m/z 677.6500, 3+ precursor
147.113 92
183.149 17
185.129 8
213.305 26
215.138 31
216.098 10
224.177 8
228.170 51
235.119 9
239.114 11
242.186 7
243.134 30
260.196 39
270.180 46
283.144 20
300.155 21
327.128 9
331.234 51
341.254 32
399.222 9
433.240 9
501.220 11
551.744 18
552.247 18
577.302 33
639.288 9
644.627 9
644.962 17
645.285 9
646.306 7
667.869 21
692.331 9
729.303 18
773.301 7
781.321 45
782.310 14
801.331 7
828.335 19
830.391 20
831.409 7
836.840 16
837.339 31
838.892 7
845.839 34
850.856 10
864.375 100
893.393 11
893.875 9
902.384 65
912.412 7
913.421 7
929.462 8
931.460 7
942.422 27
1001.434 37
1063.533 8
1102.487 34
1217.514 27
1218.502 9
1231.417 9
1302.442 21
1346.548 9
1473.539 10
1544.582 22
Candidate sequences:
1. VKLESQEDTHGDDMDALK 99%
Modifications: none
Elemental formula: C83H135N23O34S
Calculated monoisotopic mass: 2029.9262 Da
Mass error: +0.9 ppm
Matched intensity: 68%
Bond coverage: 14 of 17
Protein match: Superoxide dismutase copper/zinc binding domain-containing protein (DPMN_117744, A0A9D4JL19)
Location: 36-53
Organism: Dreissena polymorpha
Order not shown by the fragments: S5-Q6, G11-D12, M14-D15
What each peak is:
y1	147.113
int AL	185.129
int LE-CO	215.138
int SQ	216.098
b2	228.170
int TH	239.114
y2-H2O	242.186
int LE	243.134
y2	260.196
int DAL	300.155
y3	331.234
b3	341.254
y9++	501.220
y10++	551.744
y10++ isotope	552.247
y5	577.302
y17+++	644.627
y17+++ isotope	644.962
y6	692.331
y14++	781.321
y15-H2O++	836.840
y15-NH3++	837.339
y15++	845.839
b15++	850.856
y8	864.375
y16-NH3++	893.875
y16++	902.384
b8	929.462
y9	1001.434
y10	1102.487
y11	1217.514
y12	1346.548

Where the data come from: The specimen is from Dreissena polymorpha. The proteins underwent trypsin digestion. What were the spectra measured on? Q Exactive.